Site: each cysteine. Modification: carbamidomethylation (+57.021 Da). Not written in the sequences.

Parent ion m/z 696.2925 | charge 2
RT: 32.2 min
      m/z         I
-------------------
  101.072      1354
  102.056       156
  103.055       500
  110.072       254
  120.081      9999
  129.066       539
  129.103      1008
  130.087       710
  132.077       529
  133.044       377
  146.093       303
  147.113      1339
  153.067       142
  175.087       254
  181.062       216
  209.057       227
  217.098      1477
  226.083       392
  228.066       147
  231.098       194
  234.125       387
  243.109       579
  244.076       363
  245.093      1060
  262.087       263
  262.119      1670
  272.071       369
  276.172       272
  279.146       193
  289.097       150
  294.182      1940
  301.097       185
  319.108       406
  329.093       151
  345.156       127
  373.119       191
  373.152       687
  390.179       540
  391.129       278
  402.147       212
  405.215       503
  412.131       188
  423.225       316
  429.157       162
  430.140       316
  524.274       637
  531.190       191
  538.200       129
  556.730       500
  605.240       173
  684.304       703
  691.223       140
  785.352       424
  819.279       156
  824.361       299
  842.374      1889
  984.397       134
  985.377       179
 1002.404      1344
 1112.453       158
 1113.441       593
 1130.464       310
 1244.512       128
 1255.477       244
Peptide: FNQCGTCTEFK
Match confidence: high, 99%
Precursor error: +4.2 ppm | Backbone bonds with an ion: 10 of 10 | Protein match: Cathepsin Z (CTSZ, A0A9L0SA27) | Residues: 166-176 | Organism: Equus caballus | Residues whose order the peaks leave open: none
Assignments:
  101.072 imm Q
  102.056 imm E
  120.081 imm F
  129.103 y1-H2O
  130.087 y1-NH3
  133.044 imm C(cam)
  147.113 y1
  231.098 internal-TE
  234.125 a2
  243.109 internal-NQ
  244.076 internal-TC-H2O
  245.093 b2-NH3
  262.087 internal-TC
  262.119 b2
  276.172 y2-H2O
  289.097 internal-QC
  294.182 y2
  301.097 internal-CGT-H2O
  319.108 internal-CGT
  373.119 internal-CTE-H2O
  373.152 b3-NH3
  390.179 b3
  391.129 internal-CTE
  405.215 y3-H2O
  423.225 y3
  524.274 y4
  538.200 internal-CTEF
  556.730 y9-H2O^2
  684.304 y5
  785.352 y6
  824.361 y7-H2O
  842.374 y7
  984.397 y8-H2O
  985.377 y8-NH3
  1002.404 y8
  1112.453 y9-H2O
  1113.441 y9-NH3
  1130.464 y9
  1244.512 y10

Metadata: The specimen is from Equus caballus. Sample conditions: material: synovial fluid; extract: ProteoMiner depleted. The protease used was trypsin. The experiment used Q Exactive as its mass spectrometer.